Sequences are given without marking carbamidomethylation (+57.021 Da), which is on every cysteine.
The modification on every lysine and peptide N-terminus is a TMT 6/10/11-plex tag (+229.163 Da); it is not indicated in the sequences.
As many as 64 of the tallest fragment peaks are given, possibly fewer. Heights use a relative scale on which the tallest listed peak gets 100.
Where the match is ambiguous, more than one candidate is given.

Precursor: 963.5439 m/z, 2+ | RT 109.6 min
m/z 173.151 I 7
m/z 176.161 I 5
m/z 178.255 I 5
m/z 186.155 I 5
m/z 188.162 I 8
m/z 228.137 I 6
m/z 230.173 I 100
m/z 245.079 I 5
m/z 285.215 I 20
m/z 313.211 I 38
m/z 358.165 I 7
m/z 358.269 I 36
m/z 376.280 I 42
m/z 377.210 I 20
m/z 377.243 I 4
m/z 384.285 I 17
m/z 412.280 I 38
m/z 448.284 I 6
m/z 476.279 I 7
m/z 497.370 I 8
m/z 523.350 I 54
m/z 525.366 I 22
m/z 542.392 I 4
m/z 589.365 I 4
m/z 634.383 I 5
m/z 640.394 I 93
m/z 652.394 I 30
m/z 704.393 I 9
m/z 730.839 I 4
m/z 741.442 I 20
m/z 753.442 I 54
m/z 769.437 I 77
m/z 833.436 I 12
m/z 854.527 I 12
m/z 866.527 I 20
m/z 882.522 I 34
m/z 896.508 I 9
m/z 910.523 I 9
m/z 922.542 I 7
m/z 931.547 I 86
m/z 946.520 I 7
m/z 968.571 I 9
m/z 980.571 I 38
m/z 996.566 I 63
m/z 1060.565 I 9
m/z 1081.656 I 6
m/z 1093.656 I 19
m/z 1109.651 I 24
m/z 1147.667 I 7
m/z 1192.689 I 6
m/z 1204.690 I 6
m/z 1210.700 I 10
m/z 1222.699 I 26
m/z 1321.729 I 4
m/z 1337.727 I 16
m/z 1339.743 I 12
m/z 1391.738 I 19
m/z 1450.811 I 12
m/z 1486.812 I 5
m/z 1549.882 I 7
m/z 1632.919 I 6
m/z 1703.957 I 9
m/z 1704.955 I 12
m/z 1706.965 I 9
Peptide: M(+15.99)VLDEINITEFK (very high, 99%)
Elemental formula: C81[13C]8H146N16[15N]2O26S
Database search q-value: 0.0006
Protein: Band 7 protein (Dhaf_0815, B8FWZ2)
Protein's organism: Desulfitobacterium hafniense
Precursor neutral mass: 1925.073 Da
Fragment matches:
230.173 cleaved tag
640.394 b4-CH4SO
931.547 precursor-CH4SO^2+
769.437 b5-CH4SO
996.566 b7-CH4SO
753.442 y4
523.350 y2
376.280 y1
412.280 b2-CH4SO
980.571 y6
358.269 y1-H2O
882.522 b6-CH4SO
652.394 y3
1222.699 y8
1109.651 b8-CH4SO
525.366 b3-CH4SO
866.527 y5
377.210 b1
1093.656 y7
1337.727 y9
1450.811 y10
833.436 b5
1339.743 b10-CH4SO
1210.700 b9-CH4SO
704.393 b4
1060.565 b7
476.279 b2
946.520 b6
1549.882 y11
358.165 int. LDE
1204.690 y8-H2O
448.284 a2
634.383 y3-H2O
1486.812 b11-CH4SO
589.365 b3

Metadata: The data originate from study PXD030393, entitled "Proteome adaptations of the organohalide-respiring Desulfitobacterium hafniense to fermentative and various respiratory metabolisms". Species sampled: Desulfitobacterium hafniense DCB-2. The sample: strain: DCB-2; material: cells; extract: OFF-Gel peptide fraction; fraction: 01. Cleavage enzyme: trypsin. The measurements used Orbitrap Fusion Lumos as the mass spectrometer and HCD for fragmentation.